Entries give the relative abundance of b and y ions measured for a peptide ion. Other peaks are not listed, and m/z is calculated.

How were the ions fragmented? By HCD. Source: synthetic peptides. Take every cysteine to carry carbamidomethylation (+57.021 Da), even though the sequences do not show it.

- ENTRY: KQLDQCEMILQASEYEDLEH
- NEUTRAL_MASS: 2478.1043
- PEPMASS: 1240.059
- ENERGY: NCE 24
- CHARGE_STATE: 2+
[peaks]
1) (156.077 100) y1
2) (285.119 50) y2
3) (398.203 50) y3
4) (485.272 100) b4
5) (513.230 50) y4
6) (805.336 25) y6
7) (1021.411 75) y8
8) (1033.444 25) b8
9) (1092.448 75) y9
10) (1146.528 100) b9
11) (1162.525 75) b19^2+
12) (1176.012 50) y19^2+
13) (1220.507 50) y10
14) (1259.612 75) b10
15) (1333.591 50) y11
16) (1387.671 50) b11
//

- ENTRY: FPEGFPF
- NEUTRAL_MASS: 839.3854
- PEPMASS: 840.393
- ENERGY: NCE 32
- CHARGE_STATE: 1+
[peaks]
1) (245.128 25) b2
2) (263.139 100) y2
3) (374.171 15) b3
4) (410.207 9) y3
5) (431.193 80) b4
6) (578.261 50) b5
7) (693.324 12) y6
//

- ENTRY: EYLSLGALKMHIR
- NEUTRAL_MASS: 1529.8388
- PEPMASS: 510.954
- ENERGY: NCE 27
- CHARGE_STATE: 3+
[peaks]
1) (175.119 8) y1
2) (288.203 2) y2
3) (293.113 6) b2
4) (342.702 2) y5^2+
5) (399.244 2) y6^2+
6) (425.262 3) y3
7) (434.763 4) y7^2+
8) (463.274 51) y8^2+
9) (519.816 27) y9^2+
10) (556.302 9) y4
11) (563.332 100) y10^2+
12) (619.874 53) y11^2+
13) (684.397 7) y5
14) (701.405 5) y12^2+
15) (797.481 3) y6
16) (925.540 3) y8
//

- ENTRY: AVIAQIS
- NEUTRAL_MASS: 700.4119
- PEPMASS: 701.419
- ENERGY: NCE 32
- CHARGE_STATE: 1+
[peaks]
1) (106.050 13) y1
2) (171.113 42) b2
3) (219.134 10) y2
4) (284.197 100) b3
5) (347.193 10) y3
6) (355.234 66) b4
7) (483.293 49) b5
8) (596.377 11) b6
//

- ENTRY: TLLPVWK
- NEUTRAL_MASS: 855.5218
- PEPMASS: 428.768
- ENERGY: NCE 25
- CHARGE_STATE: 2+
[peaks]
1) (147.113 2) y1
2) (215.139 73) b2
3) (265.160 4) y4^2+
4) (321.702 7) y5^2+
5) (328.223 7) b3
6) (333.192 23) y2
7) (432.261 4) y3
8) (529.313 78) y4
9) (642.397 100) y5
10) (755.481 7) y6
//

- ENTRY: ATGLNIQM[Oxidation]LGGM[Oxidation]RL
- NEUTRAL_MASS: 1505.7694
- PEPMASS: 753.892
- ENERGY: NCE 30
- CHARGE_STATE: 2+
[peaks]
1) (132.102 6) y1
2) (173.092 9) b2
3) (230.114 8) b3
4) (288.203 13) y2
5) (343.198 18) b4
6) (457.241 20) b5
7) (492.260 21) y4
8) (525.775 9) y9^2+
9) (549.281 64) y5
10) (570.325 17) b6
11) (582.797 7) y10^2+
12) (639.339 8) y11^2+
13) (662.365 42) y6
14) (667.850 7) y12^2+
15) (718.373 8) y13^2+
16) (809.401 41) y7
17) (937.459 100) y8
18) (1015.524 6) b10
19) (1050.543 32) y9
20) (1164.586 42) y10
21) (1334.692 10) y12
//

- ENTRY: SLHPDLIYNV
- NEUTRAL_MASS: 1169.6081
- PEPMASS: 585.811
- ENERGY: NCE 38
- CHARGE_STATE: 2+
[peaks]
1) (118.086 13) y1
2) (232.129 20) y2
3) (275.635 1) b5^2+
4) (338.182 100) b3
5) (395.193 5) y3
6) (435.235 5) b4
7) (508.277 6) y4
8) (550.262 39) b5
9) (621.361 2) y5
10) (663.346 82) b6
11) (776.430 48) b7
12) (939.493 6) b8
13) (1053.536 2) b9
//

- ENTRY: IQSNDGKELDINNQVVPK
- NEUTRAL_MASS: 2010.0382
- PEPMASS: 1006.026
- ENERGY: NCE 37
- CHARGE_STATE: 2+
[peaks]
1) (147.113 23) y1
2) (242.150 34) b2
3) (244.166 100) y2
4) (329.182 6) b3
5) (343.234 15) y3
6) (442.302 2) y4
7) (550.765 2) b10^2+
8) (558.252 4) b5
9) (615.273 2) b6
10) (721.350 4) b13^2+
11) (743.368 3) b7
12) (785.379 3) b14^2+
13) (798.447 3) y7
14) (872.411 6) b8
15) (884.447 3) b16^2+
16) (911.531 3) y8
17) (985.495 5) b9
18) (1026.558 3) y9
19) (1100.522 11) b10
20) (1139.642 2) y10
21) (1213.606 4) b11
22) (1268.684 2) y11
23) (1327.649 3) b12
24) (1441.692 3) b13
25) (1453.801 1) y13
//